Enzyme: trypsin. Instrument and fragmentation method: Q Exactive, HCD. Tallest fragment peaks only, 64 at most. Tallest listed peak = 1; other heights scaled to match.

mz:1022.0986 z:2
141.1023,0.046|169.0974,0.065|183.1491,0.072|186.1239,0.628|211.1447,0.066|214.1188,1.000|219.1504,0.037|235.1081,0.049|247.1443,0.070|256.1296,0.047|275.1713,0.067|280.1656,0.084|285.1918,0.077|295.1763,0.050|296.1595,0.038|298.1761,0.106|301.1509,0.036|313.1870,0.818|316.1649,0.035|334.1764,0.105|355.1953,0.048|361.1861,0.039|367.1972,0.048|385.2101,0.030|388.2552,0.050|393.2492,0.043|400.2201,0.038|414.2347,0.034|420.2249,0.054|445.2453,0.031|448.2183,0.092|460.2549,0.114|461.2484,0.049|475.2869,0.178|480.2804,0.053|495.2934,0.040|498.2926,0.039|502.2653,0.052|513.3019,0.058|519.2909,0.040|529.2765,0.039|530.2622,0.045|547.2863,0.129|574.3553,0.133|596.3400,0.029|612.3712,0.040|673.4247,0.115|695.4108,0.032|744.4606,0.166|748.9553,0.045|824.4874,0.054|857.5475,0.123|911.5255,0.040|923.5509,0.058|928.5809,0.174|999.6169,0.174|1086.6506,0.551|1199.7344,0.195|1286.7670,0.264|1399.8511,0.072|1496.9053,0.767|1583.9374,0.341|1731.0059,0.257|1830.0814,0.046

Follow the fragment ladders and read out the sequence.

Converting the precursor at m/z 1022.0986 (2+) to neutral mass gives 2042.183 Da.

Series: y; read from: C-terminus; start: water plus a proton (19.018):
y? 275.1713: +256.1535 = possibly K + Q (order not shown)
y? 388.2552: +113.0839 = L/I
y? 475.2869: +87.0317 = S
y? 574.3553: +99.0684 = V
y? 673.4247: +99.0694 = V
y? 744.4606: +71.0359 = A
y? 857.5475: +113.0869 = L/I
y? 928.5809: +71.0334 = A
y? 999.6169: +71.0360 = A
y? 1086.6506: +87.0337 = S
y? 1199.7344: +113.0838 = L/I
y? 1286.7670: +87.0326 = S
y? 1399.8511: +113.0841 = L/I
y? 1496.9053: +97.0542 = P
y? 1583.9374: +87.0321 = S
y? 1731.0059: +147.0685 = F
y? 1830.0814: +99.0755 = V
Gap from the last y ion to MH+: 213.11 = possibly G + R, or N + V (order not shown)

b ions in order from the N-terminus, measured from a proton (1.007):
b2 214.1188: +213.1115 = possibly G + R, or N + V (order not shown)
b3 313.1870: +99.0682 = V
b4 460.2549: +147.0679 = F
b5 547.2863: +87.0314 = S

The steps fix [213.1115]VFSPLSLSAALAVVSL[256.1535], where a mass stands for residues that they leave open. L stands for leucine or isoleucine, which have the same mass.

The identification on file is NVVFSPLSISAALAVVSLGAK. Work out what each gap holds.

213.1115 = NV (calculated 213.111)
256.1535 = GAK (calculated 256.154)
Total: 2042.178 Da calculated, 2042.183 Da from the precursor.

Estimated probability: 99%
Annotation:
mz,ion
275.1713,y3
388.2552,y4
475.2869,y5
574.3553,y6
673.4247,y7
744.4606,y8
857.5475,y9
928.5809,y10
999.6169,y11
1086.6506,y12
1199.7344,y13
1286.7670,y14
1399.8511,y15
1496.9053,y16
748.9553,y16 2+
1583.9374,y17
1731.0059,y18
1830.0814,y19
214.1188,b2
313.1870,b3
460.2549,b4
547.2863,b5
295.1763,b3-H2O
296.1595,b3-NH3
529.2765,b5-H2O
530.2622,b5-NH3
186.1239,a2
285.1918,a3
519.2909,a5
183.1491,PL-CO internal
211.1447,PL internal
219.1504,VF-CO internal
235.1081,FS internal
247.1443,VF internal
280.1656,SPL-H2O internal
298.1761,SPL internal
316.1649,VFS-H2O internal
334.1764,VFS internal
385.2101,SPLS internal
445.2453,FSPL internal
498.2926,PLSIS internal